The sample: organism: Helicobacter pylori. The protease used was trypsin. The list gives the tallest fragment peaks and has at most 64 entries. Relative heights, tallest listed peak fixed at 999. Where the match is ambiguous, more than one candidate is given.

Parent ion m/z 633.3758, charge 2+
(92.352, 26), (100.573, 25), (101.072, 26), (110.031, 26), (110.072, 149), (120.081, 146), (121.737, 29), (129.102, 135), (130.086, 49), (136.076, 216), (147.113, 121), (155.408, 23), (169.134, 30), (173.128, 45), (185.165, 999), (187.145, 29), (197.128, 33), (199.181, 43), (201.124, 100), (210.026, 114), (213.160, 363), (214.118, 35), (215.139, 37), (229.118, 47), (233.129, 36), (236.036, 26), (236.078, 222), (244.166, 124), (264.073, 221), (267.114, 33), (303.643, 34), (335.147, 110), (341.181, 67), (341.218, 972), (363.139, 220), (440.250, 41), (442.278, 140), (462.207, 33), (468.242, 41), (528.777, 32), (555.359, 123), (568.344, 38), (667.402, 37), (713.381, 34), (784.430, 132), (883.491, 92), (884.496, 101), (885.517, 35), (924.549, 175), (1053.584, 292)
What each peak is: y1 +K at 147.113 | y2 +P at 244.166 | y3 +P at 341.218 | y5 +NI at 568.344 | y9 at 924.549 | y10 +E at 1053.584 | b2 +IV at 213.160 | y1-H2O at 129.102 | y1-NH3 at 130.086 | b5-H2O at 468.242 | a2 at 185.165 | int. SL-CO at 173.128 | int. SL at 201.124 | int. VN at 214.118 | int. VE at 229.118
ID: IVEGSLVNIPPK
Probability correct: 99%
Formula: C58H100N14O17; Calculated monoisotopic mass: 1264.7391 Da; Precursor error: -1.6 ppm; Source protein: ATP-dependent Clp protease ATP-binding subunit ClpX (clpX, O25926); Protein positions: 244-255; Organism: Helicobacter pylori; Stretches of unproven order: I1-V2, G4-V7, N8-I9